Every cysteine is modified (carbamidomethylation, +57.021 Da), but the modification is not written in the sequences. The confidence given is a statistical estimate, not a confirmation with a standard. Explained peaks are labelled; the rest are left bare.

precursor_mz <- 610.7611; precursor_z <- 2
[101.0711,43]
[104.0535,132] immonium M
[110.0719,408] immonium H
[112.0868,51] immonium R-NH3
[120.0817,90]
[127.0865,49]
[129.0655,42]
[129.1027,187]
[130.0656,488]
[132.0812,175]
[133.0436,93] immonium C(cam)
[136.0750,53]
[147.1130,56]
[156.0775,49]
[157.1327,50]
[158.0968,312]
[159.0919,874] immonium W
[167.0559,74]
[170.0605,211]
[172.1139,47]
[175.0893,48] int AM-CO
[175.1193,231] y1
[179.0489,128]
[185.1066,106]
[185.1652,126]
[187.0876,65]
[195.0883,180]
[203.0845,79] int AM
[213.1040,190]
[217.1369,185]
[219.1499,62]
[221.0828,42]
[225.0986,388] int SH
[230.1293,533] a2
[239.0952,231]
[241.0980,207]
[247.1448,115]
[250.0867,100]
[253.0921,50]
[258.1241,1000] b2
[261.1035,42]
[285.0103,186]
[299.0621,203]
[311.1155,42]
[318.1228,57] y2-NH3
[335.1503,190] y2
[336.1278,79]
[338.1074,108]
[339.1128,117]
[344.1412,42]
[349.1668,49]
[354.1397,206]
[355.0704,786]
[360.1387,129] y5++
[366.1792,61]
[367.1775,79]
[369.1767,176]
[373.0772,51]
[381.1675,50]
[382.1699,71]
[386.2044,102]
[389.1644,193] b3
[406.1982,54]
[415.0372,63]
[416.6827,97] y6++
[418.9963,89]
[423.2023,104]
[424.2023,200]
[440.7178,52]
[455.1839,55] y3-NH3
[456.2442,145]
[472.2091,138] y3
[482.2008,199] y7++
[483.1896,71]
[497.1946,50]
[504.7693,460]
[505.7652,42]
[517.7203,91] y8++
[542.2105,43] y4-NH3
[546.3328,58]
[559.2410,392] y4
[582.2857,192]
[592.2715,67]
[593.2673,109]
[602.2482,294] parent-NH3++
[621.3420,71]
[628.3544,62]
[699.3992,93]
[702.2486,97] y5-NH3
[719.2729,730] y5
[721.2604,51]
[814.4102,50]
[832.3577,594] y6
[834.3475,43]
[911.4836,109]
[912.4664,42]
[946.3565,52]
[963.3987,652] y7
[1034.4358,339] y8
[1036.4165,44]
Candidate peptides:
* WAMLCSHCR (very strong)
Calculated monoisotopic mass: 1219.5049 Da; Intensity explained: 49%; Bonds covered: 8 of 8; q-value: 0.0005; Peptide ends: one end was not made by the enzyme; Order taken from the database: none

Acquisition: enzyme=trypsin. How were the spectra acquired? On Q Exactive HF, using HCD.